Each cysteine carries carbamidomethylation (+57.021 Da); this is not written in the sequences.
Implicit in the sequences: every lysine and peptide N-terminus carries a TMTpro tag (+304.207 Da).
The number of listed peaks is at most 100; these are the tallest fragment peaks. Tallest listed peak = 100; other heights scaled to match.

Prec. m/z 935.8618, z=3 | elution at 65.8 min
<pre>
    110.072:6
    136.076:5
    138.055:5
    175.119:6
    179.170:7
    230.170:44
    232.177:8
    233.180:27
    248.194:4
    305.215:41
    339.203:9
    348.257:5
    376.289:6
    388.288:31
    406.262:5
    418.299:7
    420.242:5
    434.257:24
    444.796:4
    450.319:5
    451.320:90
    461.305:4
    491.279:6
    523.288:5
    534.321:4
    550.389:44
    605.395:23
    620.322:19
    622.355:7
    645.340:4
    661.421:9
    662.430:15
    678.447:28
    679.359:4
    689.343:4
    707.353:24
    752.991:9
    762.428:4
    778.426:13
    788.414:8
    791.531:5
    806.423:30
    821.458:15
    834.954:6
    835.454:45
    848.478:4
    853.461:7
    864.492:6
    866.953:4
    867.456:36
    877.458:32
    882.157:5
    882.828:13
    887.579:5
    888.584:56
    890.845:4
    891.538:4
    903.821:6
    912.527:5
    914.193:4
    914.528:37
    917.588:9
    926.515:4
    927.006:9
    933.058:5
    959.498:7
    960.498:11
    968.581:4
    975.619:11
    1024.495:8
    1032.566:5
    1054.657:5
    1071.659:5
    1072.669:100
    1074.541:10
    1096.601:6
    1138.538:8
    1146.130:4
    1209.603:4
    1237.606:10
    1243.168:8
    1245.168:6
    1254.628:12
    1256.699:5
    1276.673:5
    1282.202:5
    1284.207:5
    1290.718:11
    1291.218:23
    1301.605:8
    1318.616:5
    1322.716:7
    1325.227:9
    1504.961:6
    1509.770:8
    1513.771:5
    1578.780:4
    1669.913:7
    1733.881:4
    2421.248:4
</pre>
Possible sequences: {"EGESVAM(ox)NYKPSPLQVK": "firm, 99%"}
Chemical formula: C106[13C]21H208N24[15N]6O37S
Calculated monoisotopic mass: 2804.5564 Da
Mass error: +2.6 ppm
Explained intensity: 59%
Bond coverage: 16 of 16
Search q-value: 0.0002
Protein match: Protein FAM219A (FAM219A, Q8IW50)
Location: 36-52
Neutral mass: 2804.564 Da
Residues whose order the peaks leave open: none
Peak identities: 136.076 immonium Y, 305.215 cleaved tag, 339.203 internal PLQ, 406.262 a1, 434.257 b1, 444.796 y5(2+), 451.320 y1, 491.279 b2, 523.288 internal PSPLQ, 550.389 y2, 620.322 b3, 622.355 internal PSPLQV, 661.421 y3-NH3, 678.447 y3, 679.359 a4, 689.343 b4-H2O, 707.353 b4, 752.991 y8(2+), 778.426 a5, 788.414 b5-H2O, 791.531 y4, 806.423 b5, 867.456 b10(2+), 877.458 b6, 888.584 y5, 891.538 y10(2+), 914.528 p-CH4SO(3+), 959.498 b12(2+), 960.498 b7-CH4SO, 975.619 y6, 1024.495 b7, 1054.657 y7-H2O, 1072.669 y7, 1074.541 b8-CH4SO, 1138.538 b8, 1237.606 b9-CH4SO, 1301.605 b9, 1504.961 y8, 1669.913 b10-CH4SO

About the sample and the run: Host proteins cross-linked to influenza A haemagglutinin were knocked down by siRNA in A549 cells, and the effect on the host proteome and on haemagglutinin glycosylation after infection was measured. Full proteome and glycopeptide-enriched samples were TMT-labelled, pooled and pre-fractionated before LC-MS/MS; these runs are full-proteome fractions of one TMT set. Recorded for this sample: organism: Homo sapiens; influenza A virus; strain: A549; material: cells; fraction: F14. Protease for the digest: trypsin. Fragmentation by HCD.